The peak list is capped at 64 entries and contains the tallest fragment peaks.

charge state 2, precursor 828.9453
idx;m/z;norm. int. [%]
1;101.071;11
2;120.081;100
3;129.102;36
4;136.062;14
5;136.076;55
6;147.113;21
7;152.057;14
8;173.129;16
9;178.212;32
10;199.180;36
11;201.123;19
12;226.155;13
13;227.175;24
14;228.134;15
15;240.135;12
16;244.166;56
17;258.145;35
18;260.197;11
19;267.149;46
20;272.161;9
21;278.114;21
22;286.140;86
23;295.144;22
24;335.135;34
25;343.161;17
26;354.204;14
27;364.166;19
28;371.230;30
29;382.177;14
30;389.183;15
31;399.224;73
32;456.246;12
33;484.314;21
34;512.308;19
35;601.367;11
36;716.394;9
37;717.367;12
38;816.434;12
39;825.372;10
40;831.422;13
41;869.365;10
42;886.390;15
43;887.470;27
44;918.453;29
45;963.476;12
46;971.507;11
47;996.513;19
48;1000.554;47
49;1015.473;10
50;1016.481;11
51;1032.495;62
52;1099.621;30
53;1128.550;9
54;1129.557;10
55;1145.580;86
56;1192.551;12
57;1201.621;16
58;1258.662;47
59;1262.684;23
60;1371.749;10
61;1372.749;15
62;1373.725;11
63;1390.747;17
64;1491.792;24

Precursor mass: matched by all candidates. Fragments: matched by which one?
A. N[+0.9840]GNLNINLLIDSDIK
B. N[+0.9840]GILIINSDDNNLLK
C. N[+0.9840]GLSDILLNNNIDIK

B, peptide N[+0.9840]GILIINSDDNNLLK. b and y ions with a match: 2 for A, 13 for B and 5 for C.

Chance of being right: 99%
Peaks accounted for: 147.113 y1; 260.197 y2; 601.367 y5; 716.394 y6; 831.422 y7; 918.453 y8; 1032.495 y9; 1145.580 y10; 1258.662 y11; 1371.749 y12; 286.140 b3; 399.224 b4; 512.308 b5; 129.102 y1-H2O; 1015.473 y9-NH3; 1128.550 y10-NH3; 258.145 a3; 371.230 a4; 484.314 a5; 1016.481 y9-NH3 M+1; 1129.557 y10-NH3 M+1; 1372.749 y12 M+1